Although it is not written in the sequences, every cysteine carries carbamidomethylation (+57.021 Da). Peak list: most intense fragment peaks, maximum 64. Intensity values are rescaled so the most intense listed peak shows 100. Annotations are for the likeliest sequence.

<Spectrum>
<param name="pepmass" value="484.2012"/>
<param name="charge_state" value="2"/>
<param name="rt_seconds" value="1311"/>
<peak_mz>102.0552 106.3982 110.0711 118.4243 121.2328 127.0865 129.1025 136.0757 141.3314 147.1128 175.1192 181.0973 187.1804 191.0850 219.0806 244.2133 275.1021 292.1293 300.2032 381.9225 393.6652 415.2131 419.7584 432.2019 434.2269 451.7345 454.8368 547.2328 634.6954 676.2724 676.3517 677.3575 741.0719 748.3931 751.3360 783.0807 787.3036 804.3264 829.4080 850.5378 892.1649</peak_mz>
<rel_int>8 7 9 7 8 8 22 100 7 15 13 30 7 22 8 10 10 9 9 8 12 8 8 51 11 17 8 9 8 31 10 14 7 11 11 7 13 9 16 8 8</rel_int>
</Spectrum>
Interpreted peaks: 102.0552 [imm E], 136.0757 [imm Y], 175.1192 [y1], 275.1021 [b2-NH3], 292.1293 [b2], 393.6652 [y6-H2O(2+)], 432.2019 [y3], 547.2328 [y4], 676.2724 [y5], 787.3036 [y6-NH3], 804.3264 [y6]
Sequences that fit:
1. YQEDPCR (99%)
Molecular formula: C39H58N12O15S | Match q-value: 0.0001 | Protein match: Uncharacterized protein (EHI_120860, C4M7Q2) | Protein positions: 324-330 | Species: Entamoeba histolytica | Measured neutral mass: 966.388 Da | Residues the ladder does not order: P5-C6

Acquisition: The sample analysed here came from Entamoeba histolytica HM-1:IMSS. Recorded for this sample: strain: HM-1:IMSS; material: trophozoites; genotype: HA-EhRacM overexpression; treatment: DSP crosslinking; medium: BIS medium; extract: anti-HA co-immunoprecipitation eluate. Protease used: trypsin. Acquired on Orbitrap Fusion Lumos.